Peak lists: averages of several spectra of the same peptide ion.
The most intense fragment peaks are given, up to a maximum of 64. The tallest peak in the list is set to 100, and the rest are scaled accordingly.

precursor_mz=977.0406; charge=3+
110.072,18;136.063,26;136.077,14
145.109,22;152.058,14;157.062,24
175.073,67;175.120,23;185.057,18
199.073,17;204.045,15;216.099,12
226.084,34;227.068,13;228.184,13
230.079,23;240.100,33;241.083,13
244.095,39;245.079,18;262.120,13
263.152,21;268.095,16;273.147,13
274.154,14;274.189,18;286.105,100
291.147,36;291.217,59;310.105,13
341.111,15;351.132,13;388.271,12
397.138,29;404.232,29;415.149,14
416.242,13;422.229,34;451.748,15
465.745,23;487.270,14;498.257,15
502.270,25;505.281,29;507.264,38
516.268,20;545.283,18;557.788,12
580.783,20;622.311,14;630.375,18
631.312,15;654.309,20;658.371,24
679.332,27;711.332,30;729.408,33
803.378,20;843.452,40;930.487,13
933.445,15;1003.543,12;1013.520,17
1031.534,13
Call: [+144.1021]-DRELANSTM[+15.9949]ENFNENDDENEES[+79.9663]S
Estimated confidence: 80%
Close rivals: [+144.1021]-DRELANSTM[+15.9949]ENFNENDDENEESS[+79.9663] [5%]
The doubt is over which residue is modified.
Peaks accounted for, assuming the first:
- 175.073: y2-H3PO4
- 843.452: b6
- 507.264: b8-H2O++
- 422.229: b6++
- 729.408: b5
- 711.332: b11++
- 658.371: b4
- 465.745: b7++
- 145.109: whole tag
- 580.783: b9-H2O++
- 516.268: b8++
- 654.309: b10++
- 630.375: a4
- 545.283: b3
- 1013.520: b8-H2O
- 416.242: b2
- 930.487: b7
- 1031.534: b8
- 273.147: b3++
- 1003.543: a8

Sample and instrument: organism=Plasmodium falciparum. MS2 fragmentation method: HCD.